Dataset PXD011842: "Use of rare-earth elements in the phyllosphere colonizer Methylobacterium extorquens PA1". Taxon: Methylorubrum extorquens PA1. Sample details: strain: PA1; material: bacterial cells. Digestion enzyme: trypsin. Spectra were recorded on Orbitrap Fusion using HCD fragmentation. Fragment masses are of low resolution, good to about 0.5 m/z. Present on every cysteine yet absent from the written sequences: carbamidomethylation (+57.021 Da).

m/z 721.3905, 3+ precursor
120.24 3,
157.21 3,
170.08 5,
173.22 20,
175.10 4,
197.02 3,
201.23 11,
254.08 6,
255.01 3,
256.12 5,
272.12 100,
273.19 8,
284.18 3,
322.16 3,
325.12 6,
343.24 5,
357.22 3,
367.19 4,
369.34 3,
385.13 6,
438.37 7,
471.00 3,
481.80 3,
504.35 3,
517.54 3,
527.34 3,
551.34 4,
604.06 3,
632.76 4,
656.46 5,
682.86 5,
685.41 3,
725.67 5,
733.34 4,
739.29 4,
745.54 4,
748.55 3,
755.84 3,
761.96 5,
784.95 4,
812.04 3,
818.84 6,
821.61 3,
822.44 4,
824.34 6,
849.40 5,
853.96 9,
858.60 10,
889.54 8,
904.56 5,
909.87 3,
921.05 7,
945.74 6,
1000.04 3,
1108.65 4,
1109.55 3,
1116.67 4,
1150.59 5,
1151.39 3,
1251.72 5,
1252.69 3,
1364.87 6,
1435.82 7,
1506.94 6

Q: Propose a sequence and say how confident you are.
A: SLALAAITGNAAHIIATDADPR 0.99

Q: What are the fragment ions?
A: 175.10: y1 | 858.60: y8 | 1108.65: y10 | 1364.87: y13 | 682.86: y13++ | 761.96: y15++ | 853.96: y17++ | 889.54: y18++ | 201.23: b2 | 385.13: b4 | 527.34: b6 | 157.21: y1-H2O | 367.19: b4-H2O | 438.37: b5-H2O | 173.22: a2 | 272.12: y2 or b3 | 1109.55: y10 iso1